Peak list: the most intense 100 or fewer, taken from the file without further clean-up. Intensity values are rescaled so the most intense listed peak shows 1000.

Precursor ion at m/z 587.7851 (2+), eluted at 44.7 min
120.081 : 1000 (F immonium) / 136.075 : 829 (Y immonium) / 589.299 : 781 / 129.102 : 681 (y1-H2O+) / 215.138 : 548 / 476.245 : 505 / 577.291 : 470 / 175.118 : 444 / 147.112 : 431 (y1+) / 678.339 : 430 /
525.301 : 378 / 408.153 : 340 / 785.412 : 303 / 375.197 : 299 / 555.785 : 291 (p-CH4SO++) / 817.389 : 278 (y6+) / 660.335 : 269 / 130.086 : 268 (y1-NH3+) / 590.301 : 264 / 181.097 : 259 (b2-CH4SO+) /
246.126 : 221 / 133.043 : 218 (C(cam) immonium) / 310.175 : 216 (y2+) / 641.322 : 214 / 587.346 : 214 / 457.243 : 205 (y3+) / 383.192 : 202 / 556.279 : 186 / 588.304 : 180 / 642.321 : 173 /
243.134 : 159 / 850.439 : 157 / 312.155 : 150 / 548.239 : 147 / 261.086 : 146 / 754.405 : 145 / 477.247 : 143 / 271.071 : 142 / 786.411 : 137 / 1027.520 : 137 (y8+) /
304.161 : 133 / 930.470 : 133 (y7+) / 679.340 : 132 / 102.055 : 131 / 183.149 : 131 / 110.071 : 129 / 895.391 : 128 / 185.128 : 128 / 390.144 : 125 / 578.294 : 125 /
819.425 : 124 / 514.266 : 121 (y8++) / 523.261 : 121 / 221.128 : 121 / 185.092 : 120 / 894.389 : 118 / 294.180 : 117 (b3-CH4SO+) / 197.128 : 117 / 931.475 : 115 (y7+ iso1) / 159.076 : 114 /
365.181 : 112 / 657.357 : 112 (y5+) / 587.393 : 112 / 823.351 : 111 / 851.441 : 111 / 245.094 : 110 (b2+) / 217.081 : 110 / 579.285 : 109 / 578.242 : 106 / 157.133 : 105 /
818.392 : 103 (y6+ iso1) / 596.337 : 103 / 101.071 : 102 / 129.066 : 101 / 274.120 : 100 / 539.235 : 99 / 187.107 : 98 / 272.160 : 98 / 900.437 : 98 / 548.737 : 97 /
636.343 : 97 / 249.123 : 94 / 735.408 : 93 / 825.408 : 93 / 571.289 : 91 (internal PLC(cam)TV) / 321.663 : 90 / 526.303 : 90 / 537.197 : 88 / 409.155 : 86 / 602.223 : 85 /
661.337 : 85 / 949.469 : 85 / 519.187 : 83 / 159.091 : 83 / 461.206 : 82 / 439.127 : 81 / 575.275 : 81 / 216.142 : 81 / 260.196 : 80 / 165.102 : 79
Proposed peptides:
1. M(ox)PLC(cam)TVFYK (0.99)
Mods: oxidation on M1 and carbamidomethylation on C4
Precursor mass error: -0.5 ppm
Intensity explained: 30%
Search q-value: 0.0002

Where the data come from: Species of origin: Actinia fragacea. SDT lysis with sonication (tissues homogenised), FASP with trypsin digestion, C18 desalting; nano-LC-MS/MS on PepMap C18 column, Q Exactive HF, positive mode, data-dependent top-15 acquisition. Recorded for this sample: material: nematocysts; extract: SDT buffer protein extract, trypsin digest. enzyme=trypsin. The mass spectrometer was Q Exactive HF.